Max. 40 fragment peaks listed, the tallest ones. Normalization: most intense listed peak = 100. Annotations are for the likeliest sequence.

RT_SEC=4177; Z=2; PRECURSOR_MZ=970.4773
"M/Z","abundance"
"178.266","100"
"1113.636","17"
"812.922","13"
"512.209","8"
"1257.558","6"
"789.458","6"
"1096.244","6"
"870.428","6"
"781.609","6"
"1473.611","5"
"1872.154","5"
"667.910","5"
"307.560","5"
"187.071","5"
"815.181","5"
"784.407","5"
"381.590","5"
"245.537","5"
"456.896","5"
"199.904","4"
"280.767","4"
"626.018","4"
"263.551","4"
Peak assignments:
  1113.636 y10
  812.922 y16++
  789.458 y7
  187.071 b2
Candidate sequences:
- GEEPGGGQDPVQLLSGFPR | 60%
Observed mass: 1938.940 Da

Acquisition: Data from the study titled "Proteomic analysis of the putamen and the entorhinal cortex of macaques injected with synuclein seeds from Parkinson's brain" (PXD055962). Sample details: organism: Papio (baboon). For digestion, trypsin was used. Data were collected with HCD fragmentation on Orbitrap Fusion Lumos.